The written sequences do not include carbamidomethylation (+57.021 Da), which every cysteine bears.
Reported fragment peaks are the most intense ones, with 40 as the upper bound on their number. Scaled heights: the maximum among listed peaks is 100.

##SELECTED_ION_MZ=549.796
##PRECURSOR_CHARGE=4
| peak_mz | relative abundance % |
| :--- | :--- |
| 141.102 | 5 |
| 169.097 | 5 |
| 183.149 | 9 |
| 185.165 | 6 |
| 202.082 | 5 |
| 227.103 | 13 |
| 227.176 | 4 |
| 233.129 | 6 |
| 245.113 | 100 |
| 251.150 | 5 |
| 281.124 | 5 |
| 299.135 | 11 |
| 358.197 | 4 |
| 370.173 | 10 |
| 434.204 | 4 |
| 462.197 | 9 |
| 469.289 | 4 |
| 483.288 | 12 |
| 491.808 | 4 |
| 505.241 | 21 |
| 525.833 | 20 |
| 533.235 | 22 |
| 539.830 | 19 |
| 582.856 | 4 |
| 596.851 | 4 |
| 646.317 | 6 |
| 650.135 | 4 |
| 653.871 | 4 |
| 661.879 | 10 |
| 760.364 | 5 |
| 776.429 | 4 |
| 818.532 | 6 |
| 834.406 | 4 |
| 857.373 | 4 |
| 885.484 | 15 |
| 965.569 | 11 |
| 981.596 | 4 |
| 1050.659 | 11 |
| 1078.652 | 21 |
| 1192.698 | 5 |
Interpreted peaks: 245.11 -> y2, 358.20 -> y3, 661.88 -> y11++, 169.10 -> b2, 370.17 -> b4, 533.24 -> b5, 646.32 -> b6, 760.36 -> b7, 227.10 -> y2-H2O, 857.37 -> b8-NH3, 141.10 -> a2, 505.24 -> a5, 202.08 -> int SN, 251.15 -> int LH, 281.12 -> int PSN-H2O, 299.14 -> int PSN, 462.20 -> int PSNY
Interpretation: APSNYLNNPYVRKALHIPE
Est. probability: 0.90
Other candidates: n/a
PTMs: none
Molecular formula: C100H154N28O28
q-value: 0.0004
Measured neutral mass: 2195.155 Da
Order not shown by the fragments: A1-P2, S3-N4, P9-H16, P18-E19

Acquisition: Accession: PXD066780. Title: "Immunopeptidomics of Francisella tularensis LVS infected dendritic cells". The study identifies MHC class II peptides from Francisella tularensis presented by mouse bone marrow-derived dendritic cells infected with the LVS strain or its dsbA deletion mutant, with lipopolysaccharide-stimulated uninfected cells as controls. It also compares the proteomes of in vitro cultured LVS and LVS dsbA mutant bacteria by label-free quantitation. A protease was not used on the sample before the peptides were measured. Data acquired on Q Exactive.